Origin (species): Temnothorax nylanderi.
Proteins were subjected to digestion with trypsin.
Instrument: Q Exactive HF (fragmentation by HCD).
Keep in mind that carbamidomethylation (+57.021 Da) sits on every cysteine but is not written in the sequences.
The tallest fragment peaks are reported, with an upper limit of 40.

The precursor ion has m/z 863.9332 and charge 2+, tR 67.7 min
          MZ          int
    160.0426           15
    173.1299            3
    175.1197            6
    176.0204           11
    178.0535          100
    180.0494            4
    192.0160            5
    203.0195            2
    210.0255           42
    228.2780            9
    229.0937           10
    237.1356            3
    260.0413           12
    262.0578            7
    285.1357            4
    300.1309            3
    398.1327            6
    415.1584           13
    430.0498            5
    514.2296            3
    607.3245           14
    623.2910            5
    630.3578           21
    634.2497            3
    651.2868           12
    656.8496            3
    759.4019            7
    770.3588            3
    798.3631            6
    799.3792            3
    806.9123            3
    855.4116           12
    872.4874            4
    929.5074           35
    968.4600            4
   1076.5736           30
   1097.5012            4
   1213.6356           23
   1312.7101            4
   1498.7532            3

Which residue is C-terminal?
Arginine, written R.

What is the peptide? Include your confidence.
NNADVHFGLEPSASIR 0.99

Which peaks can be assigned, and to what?
mz,ion
175.1197,y1
630.3578,y6
759.4019,y7
872.4874,y8
929.5074,y9
1076.5736,y10
1213.6356,y11
607.3245,y11++
1312.7101,y12
656.8496,y12++
806.9123,y15++
229.0937,b2
300.1309,b3
415.1584,b4
514.2296,b5
651.2868,b6
798.3631,b7
968.4600,b9
1097.5012,b10
398.1327,b4-NH3
623.2910,a6
770.3588,a7
855.4116,precursor-NH3++
237.1356,internal-VH
285.1357,internal-HF

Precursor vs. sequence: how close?
The deviation from the calculated m/z of 863.9290 is +4.9 ppm.